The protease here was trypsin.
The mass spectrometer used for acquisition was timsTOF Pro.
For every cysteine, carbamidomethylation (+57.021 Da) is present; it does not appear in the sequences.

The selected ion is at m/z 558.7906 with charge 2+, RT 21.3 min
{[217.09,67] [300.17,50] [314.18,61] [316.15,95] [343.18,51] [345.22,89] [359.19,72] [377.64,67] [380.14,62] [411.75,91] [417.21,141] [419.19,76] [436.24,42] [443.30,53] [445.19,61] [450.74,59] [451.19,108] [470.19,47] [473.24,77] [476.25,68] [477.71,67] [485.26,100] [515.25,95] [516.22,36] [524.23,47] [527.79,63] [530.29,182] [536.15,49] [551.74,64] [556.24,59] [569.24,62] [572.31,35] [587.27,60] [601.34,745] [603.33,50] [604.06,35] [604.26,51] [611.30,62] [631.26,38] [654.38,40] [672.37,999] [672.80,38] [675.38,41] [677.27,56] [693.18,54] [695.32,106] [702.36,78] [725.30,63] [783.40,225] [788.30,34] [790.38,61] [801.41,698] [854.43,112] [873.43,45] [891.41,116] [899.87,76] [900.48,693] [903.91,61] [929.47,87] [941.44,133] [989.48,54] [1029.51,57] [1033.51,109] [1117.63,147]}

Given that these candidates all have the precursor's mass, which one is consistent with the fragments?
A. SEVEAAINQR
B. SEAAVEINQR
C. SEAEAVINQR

Choose A, SEVEAAINQR. For the b and y ions, the match counts are 10 for A, 4 for B and 4 for C.

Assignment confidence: 90%
Marked peaks: 672.37 (y(6)), 601.34 (y(5)), 801.41 (y(7)), 900.48 (y(8)), 783.40 (y(7)-H2O), 530.29 (y(4)), 417.21 (y(3)), 316.15 (b(3)), 569.24 (b(6)-H2O), 445.19 (b(4)), 587.27 (b(6)), 450.74 (y(8)++), 1029.51 (y(9)), 516.22 (b(5))